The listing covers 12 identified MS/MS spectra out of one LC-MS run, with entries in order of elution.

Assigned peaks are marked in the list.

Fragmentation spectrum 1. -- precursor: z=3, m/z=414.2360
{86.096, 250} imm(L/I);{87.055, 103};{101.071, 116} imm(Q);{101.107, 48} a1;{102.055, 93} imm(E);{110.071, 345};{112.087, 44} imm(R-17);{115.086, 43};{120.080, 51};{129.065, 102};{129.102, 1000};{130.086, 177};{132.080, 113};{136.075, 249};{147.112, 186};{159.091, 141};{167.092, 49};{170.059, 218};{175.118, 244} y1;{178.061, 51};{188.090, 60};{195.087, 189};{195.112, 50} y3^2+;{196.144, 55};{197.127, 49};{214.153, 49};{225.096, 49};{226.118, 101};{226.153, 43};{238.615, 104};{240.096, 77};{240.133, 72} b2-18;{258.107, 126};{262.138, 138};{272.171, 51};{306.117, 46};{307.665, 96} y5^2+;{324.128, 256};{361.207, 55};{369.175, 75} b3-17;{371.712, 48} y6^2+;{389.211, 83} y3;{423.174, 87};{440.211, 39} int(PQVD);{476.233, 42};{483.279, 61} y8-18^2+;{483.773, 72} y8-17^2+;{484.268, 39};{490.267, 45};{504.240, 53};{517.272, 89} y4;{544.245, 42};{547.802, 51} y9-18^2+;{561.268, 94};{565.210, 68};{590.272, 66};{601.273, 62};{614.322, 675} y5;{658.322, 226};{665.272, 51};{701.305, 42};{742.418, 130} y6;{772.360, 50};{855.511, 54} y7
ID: KEQIKPQVDR, probability 90%
Precursor mass error: -5.9 ppm

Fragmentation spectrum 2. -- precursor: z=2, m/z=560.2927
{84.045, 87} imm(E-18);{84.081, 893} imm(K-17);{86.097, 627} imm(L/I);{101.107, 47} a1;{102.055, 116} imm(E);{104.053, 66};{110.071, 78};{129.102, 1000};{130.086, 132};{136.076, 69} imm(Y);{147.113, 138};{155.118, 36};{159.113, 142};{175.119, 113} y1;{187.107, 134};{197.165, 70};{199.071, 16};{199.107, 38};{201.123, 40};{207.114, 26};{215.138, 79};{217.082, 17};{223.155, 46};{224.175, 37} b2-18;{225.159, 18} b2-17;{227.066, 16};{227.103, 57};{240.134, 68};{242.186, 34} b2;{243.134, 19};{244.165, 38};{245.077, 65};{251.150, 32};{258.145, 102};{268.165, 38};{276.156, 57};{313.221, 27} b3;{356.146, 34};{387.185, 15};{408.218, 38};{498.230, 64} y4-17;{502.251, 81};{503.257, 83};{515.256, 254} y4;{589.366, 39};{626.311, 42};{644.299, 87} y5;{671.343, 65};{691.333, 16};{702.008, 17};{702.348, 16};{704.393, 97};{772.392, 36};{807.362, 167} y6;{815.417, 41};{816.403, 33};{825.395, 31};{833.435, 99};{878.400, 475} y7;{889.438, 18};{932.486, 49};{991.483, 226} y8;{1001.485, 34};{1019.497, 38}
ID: KLAYEPNER, probability 99%
Precursor mass error: -1.0 ppm

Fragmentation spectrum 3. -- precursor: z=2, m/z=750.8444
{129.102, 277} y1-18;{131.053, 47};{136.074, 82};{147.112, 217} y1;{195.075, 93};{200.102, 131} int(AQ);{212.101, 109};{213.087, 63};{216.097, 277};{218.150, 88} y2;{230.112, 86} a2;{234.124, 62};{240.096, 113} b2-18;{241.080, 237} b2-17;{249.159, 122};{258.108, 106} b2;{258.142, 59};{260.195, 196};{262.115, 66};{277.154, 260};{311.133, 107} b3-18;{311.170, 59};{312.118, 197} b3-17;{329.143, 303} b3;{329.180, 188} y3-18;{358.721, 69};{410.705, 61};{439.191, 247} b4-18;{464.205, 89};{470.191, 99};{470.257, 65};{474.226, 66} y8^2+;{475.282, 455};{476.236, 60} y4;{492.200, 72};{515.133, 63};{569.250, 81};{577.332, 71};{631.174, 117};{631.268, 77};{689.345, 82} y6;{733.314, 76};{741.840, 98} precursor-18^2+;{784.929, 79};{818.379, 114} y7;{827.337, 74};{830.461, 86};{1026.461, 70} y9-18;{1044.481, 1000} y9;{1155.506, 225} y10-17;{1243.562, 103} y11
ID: QEAQPEENVEEAK, probability 99%
Precursor mass error: +0.2 ppm

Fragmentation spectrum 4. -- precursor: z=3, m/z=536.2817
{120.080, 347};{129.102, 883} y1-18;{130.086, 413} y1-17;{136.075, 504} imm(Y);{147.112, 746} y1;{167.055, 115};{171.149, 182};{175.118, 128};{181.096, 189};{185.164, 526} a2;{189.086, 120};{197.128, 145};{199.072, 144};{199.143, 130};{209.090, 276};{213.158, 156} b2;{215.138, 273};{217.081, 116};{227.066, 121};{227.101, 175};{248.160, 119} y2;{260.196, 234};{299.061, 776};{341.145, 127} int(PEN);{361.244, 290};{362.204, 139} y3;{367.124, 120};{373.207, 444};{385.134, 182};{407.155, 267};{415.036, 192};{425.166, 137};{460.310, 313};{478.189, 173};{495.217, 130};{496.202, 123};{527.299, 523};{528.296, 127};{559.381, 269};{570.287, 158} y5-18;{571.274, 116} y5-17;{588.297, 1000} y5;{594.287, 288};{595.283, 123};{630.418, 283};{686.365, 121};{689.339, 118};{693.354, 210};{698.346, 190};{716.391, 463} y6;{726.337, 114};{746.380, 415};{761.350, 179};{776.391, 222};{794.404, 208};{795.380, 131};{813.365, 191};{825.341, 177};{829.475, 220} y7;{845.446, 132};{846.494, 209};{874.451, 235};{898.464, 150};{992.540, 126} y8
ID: VLEDGTYIKPENTK, probability 99%
Precursor mass error: -1.1 ppm

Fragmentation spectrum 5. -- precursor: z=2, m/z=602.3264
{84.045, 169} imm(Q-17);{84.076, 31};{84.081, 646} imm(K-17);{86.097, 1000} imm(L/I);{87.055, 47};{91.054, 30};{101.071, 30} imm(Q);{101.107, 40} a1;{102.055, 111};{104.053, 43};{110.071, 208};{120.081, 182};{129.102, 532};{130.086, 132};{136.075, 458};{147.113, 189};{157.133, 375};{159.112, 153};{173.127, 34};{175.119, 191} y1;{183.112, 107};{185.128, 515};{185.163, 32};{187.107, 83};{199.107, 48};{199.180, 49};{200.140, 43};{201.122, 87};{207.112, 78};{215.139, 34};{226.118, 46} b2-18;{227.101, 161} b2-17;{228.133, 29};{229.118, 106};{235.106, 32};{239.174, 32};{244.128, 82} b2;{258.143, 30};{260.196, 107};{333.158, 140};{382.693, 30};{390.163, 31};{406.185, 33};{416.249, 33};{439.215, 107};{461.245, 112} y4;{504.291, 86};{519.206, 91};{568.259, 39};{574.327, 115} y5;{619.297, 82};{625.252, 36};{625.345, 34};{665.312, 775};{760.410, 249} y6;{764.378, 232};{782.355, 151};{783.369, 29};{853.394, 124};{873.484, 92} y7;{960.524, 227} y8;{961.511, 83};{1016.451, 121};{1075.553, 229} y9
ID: KDSIWIQTGR, probability 99%
Precursor mass error: -2.1 ppm

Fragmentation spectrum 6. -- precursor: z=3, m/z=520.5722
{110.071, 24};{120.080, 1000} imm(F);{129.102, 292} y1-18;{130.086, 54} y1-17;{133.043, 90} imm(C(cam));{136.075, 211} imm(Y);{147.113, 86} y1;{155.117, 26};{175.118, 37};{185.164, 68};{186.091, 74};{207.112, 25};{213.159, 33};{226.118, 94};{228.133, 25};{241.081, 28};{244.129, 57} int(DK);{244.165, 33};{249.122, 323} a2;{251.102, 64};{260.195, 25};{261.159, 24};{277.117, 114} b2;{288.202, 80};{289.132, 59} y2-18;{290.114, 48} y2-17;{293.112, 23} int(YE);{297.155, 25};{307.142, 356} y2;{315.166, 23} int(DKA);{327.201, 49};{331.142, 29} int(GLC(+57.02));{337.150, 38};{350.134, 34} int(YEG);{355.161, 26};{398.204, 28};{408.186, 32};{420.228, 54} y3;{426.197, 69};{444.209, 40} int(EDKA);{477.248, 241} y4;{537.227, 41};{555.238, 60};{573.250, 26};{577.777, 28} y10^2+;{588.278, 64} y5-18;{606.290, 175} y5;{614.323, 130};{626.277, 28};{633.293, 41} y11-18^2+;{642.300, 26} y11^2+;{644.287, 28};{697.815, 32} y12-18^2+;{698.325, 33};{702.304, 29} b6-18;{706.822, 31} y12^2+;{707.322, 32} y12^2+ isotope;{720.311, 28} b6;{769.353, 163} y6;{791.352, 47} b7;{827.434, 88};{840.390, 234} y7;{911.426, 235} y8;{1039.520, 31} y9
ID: FEEDKAAYEGLC(+57.02)K, probability 99%
Precursor mass error: -1.7 ppm

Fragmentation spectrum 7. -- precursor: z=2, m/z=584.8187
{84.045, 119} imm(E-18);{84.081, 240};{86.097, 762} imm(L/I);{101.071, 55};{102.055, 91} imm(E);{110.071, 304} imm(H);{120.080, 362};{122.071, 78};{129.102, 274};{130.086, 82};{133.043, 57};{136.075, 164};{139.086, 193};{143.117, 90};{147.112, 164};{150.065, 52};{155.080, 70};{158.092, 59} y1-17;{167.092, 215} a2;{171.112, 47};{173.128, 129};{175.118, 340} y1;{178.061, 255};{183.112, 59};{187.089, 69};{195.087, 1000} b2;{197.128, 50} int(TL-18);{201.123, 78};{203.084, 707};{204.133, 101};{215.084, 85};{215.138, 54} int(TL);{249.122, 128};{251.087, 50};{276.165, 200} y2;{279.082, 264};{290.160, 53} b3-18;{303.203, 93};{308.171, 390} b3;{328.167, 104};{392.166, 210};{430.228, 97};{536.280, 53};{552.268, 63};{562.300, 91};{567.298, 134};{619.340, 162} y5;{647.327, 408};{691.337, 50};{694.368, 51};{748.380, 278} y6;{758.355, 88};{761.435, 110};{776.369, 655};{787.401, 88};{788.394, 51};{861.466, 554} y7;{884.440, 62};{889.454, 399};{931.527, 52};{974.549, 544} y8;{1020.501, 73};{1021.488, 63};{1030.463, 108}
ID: GHLLETLETR, probability 99%
Precursor mass error: -1.7 ppm

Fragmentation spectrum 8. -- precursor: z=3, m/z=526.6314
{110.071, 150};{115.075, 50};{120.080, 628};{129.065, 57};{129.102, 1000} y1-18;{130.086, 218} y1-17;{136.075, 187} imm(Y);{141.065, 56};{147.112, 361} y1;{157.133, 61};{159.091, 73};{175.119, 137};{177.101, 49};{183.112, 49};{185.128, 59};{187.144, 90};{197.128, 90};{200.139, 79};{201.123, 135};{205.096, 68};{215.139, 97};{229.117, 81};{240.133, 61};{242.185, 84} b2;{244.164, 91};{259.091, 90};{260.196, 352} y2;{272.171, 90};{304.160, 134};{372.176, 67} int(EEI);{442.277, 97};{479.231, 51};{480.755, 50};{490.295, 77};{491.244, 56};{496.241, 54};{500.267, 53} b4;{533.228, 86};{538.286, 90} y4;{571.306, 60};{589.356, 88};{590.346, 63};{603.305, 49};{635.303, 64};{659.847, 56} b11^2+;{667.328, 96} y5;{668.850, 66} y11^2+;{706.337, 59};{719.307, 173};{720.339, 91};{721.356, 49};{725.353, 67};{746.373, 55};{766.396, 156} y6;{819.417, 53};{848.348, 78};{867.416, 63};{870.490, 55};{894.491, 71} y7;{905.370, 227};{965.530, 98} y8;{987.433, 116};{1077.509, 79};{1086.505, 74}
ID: LKEEIAKVEYDIK, probability 99%
Precursor mass error: +0.7 ppm

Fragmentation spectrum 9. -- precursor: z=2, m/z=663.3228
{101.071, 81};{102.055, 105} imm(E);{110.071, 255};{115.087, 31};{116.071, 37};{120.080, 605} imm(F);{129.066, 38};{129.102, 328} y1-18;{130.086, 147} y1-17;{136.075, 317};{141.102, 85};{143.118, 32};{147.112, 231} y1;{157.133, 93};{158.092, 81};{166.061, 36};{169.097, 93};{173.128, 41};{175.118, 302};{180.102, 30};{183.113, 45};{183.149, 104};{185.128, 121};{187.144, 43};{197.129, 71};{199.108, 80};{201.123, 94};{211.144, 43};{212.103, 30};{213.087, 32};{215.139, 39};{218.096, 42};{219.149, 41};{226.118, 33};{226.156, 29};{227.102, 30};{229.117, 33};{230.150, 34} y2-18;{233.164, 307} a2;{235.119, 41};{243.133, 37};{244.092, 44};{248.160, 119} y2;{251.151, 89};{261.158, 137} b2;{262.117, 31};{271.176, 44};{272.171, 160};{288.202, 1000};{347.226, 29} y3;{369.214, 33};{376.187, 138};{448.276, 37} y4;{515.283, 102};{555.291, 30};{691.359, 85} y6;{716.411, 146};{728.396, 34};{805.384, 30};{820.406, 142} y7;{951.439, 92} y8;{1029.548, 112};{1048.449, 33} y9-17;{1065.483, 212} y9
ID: IFNMENETVTK, probability 99%
Precursor mass error: -1.7 ppm

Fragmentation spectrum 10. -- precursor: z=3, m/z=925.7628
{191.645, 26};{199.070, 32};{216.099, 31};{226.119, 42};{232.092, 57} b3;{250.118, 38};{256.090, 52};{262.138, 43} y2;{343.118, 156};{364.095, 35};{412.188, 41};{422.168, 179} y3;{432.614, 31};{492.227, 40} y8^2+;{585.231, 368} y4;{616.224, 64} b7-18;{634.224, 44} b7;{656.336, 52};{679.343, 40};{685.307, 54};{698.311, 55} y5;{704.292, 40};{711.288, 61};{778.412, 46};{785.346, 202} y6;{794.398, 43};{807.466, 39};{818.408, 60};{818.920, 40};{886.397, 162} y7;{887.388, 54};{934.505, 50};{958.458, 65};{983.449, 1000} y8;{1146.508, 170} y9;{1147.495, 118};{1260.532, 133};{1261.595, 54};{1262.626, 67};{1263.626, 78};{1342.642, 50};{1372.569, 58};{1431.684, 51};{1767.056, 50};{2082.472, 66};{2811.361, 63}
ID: SGSEGSEILNKNEGLNYPTSIYC(+57.02)DK, probability 99%
Precursor mass error: -1.4 ppm

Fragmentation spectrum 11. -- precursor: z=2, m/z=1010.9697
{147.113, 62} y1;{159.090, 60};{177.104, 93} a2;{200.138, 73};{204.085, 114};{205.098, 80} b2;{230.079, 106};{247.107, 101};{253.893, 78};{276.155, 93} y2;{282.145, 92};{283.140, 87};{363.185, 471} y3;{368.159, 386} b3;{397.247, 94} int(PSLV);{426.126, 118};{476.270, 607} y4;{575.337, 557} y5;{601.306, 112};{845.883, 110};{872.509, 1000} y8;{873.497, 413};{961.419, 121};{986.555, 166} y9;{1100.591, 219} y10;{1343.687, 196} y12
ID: GFYYM(+15.99)DQNNPSLVLSEK, probability 99%
Precursor mass error: +0.0 ppm

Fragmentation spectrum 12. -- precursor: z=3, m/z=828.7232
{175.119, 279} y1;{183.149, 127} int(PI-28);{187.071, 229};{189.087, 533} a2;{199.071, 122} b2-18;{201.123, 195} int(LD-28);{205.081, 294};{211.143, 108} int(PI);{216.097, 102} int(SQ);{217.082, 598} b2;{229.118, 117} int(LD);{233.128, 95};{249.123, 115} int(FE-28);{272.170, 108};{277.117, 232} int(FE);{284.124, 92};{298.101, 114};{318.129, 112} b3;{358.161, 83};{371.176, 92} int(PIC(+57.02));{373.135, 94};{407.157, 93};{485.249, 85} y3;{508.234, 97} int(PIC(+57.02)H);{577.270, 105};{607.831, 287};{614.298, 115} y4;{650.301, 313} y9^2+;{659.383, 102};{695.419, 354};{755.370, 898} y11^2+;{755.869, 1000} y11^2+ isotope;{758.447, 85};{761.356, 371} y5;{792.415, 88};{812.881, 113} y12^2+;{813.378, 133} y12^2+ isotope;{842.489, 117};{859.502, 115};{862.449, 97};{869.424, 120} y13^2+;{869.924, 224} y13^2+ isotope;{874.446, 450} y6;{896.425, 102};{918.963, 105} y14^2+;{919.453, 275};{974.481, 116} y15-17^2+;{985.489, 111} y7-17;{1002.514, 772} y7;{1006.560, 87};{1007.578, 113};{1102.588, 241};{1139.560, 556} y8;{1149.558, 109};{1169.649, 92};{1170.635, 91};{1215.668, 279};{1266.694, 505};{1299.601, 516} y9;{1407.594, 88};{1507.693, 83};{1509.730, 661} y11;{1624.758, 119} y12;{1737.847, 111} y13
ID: SETDSQVLDPIC(+57.02)HQLFEFYR, probability 99%
Precursor mass error: +2.0 ppm

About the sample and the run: Material from Mytilus edulis was analysed. Experimental condition: material: digestive gland mitochondria; extract: phosphoprotein enrichment; treatment: normoxic control. Proteolysis was carried out with trypsin. The peptides were measured on Q Exactive.